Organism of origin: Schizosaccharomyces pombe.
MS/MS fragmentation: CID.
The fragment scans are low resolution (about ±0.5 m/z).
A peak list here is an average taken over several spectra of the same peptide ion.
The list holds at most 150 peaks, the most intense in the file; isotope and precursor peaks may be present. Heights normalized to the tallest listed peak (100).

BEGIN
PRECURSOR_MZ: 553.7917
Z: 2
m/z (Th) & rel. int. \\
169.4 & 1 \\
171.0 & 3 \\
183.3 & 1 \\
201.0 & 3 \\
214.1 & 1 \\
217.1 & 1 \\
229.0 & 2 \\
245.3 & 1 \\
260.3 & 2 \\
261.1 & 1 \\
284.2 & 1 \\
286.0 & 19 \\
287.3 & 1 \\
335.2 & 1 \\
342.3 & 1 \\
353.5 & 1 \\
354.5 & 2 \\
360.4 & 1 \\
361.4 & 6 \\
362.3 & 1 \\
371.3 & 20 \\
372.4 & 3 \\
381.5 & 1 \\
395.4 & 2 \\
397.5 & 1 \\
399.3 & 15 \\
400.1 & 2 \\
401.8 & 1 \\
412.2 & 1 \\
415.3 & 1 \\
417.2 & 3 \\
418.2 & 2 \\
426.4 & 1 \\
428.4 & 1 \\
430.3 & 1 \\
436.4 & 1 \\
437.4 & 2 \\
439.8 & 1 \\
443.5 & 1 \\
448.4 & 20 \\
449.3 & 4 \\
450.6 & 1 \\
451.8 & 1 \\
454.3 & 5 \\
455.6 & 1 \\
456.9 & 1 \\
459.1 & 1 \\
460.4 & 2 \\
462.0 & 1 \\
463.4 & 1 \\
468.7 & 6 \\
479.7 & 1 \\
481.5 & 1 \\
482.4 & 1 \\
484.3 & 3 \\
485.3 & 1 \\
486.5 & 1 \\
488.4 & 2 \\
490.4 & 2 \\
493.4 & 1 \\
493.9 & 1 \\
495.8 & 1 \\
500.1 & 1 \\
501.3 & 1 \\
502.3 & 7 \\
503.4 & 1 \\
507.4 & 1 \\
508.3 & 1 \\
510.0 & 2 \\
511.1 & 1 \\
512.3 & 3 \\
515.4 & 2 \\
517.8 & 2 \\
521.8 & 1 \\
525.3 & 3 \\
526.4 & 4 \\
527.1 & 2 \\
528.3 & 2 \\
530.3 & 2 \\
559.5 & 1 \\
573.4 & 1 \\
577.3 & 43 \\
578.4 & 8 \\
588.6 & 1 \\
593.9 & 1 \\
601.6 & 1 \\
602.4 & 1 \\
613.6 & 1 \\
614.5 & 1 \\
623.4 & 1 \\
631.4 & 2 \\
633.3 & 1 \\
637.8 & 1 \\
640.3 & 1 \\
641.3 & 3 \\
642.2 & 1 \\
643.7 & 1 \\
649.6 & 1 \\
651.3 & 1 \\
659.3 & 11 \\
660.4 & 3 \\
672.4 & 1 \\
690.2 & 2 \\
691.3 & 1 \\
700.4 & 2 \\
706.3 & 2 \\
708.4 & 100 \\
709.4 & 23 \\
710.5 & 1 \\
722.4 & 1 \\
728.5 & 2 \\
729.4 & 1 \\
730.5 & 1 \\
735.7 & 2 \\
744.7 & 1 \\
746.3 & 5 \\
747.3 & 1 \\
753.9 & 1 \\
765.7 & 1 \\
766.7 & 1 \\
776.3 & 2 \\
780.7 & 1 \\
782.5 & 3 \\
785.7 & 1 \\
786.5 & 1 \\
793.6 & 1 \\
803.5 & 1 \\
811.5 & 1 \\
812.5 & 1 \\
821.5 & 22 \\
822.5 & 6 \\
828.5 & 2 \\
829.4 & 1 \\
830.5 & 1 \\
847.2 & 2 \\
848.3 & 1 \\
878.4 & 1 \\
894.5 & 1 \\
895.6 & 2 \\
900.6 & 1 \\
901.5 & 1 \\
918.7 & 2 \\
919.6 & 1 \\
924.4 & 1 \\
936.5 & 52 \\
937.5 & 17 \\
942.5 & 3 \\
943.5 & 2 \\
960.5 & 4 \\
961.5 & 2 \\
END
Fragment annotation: 361.4 (y3 +TLK) | 448.4 (y4 +S) | 577.3 (y5 +E) | 708.4 (y6 +M) | 821.5 (y7 +I) | 936.5 (y8 +D) | 525.3 (y9++ +L) | 171.0 (b2 +GL) | 286.0 (b3 +D) | 399.3 (b4 +I) | 659.3 (b6 +ME) | 746.3 (b7 +S) | 960.5 (b9 +TL) | 512.3 (b5-H2O) | 641.3 (b6-H2O) | 728.5 (b7-H2O) | 942.5 (b9-H2O) | 371.3 (a4) | 502.3 (a5) | 362.3 (y3 iso1) | 400.1 (b4 iso1) | 449.3 (y4 iso1) | 578.4 (y5 iso1) | 642.2 (b6-H2O iso1) | 660.4 (b6 iso1) | 709.4 (y6 iso1) | 729.4 (b7-H2O iso1) | 747.3 (b7 iso1) | 822.5 (y7 iso1) | 937.5 (y8 iso1) | 943.5 (b9-H2O iso1) | 961.5 (b9 iso1)
Interpretation: GLDIMESTLK (confidence 0.99)
Modifications: none
Calculated mass: 1105.5689 Da
Bond coverage: 8 of 9
Source protein: Probable acetylornithine aminotransferase, mitochondrial (arg1, O74548)
Order not shown by the fragments: T8-L9